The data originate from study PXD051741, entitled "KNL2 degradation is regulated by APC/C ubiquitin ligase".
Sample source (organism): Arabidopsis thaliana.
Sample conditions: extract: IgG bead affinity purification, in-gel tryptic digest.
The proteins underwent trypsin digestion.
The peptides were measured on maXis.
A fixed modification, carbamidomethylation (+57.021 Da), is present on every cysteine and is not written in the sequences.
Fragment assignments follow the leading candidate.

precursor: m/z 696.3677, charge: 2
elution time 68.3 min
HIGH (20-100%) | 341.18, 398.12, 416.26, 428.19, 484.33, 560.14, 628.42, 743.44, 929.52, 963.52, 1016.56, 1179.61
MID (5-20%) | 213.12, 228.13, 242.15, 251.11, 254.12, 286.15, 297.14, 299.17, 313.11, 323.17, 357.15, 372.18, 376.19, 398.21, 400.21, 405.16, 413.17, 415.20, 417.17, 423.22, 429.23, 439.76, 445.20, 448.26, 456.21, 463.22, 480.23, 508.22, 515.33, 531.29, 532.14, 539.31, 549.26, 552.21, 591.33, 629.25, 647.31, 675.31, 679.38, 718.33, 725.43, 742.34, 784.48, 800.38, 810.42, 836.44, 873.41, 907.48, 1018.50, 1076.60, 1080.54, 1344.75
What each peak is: 416.26 = y3; 515.33 = y4; 628.42 = y5; 743.44 = y6; 929.52 = y7; 1016.56 = y8; 1179.61 = y9; 213.12 = b2; 376.19 = b3; 463.22 = b4; 286.15 = y2-NH3; 725.43 = y6-H2O; 445.20 = b4-H2O; 415.20 = WDI internal; 552.21 = YSWD internal
Rank 1: [+26.0157]-SVYSWDIVIQR, 0.45 / [+26.0157]-SVYSWDLVIQR, 0.45
The sequence fits with Ile and with Leu.
Precursor neutral mass: 1390.721 Da